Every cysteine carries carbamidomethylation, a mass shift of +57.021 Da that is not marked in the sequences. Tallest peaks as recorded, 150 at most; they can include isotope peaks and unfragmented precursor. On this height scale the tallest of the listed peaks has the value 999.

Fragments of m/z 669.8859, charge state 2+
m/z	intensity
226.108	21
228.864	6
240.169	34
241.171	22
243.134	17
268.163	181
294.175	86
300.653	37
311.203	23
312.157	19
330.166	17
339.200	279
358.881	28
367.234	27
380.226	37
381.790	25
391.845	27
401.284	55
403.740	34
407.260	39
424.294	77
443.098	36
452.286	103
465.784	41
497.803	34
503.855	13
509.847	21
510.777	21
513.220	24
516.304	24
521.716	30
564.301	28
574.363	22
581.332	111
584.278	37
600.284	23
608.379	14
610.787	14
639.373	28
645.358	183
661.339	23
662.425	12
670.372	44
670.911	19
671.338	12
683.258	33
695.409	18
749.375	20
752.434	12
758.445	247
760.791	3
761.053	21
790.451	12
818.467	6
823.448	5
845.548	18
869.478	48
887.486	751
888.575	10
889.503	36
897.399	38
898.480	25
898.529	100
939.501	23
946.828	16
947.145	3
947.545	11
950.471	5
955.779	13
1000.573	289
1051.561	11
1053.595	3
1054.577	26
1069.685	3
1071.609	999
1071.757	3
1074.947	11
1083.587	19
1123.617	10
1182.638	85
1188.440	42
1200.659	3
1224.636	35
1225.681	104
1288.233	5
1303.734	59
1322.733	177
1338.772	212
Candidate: [Delta:H(2)C(2)]-IQAIELEDLLR (likely, 80%)
Ion assignments: 1071.609 y9, 887.486 y7, 1000.573 y8, 339.200 b3, 758.445 y6, 1338.772 precursor, 645.358 y5, 268.163 b2, 581.332 b5, 452.286 b4, 1182.638 y10-NH3, 424.294 a4, 401.284 y3, 869.478 y7-H2O, 240.169 a2, 564.301 b5-NH3, 1054.577 y9-NH3, 516.304 y4, 311.203 a3, 243.134 IE internal, 1051.561 b9, 823.448 b7, 1053.595 y9-H2O

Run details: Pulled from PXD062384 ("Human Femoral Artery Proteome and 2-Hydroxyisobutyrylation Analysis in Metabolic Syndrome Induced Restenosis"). The origin of the sample is Homo sapiens. The study examines how metabolic syndrome relates to restenosis after stenting in peripheral arterial disease, profiling the proteome and lysine 2-hydroxyisobutyrylation (Khib) in human femoral artery tissue. Whole-proteome and Khib-modified peptide analyses were performed on restenotic vessels from patients with and without metabolic syndrome. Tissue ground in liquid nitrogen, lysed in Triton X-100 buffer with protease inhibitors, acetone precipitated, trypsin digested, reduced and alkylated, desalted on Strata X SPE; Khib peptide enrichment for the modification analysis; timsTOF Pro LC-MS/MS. Proteins were proteolysed with trypsin. Measured on timsTOF Pro. Where isotope peaks gave a fragment's charge, it was converted to its singly charged m/z.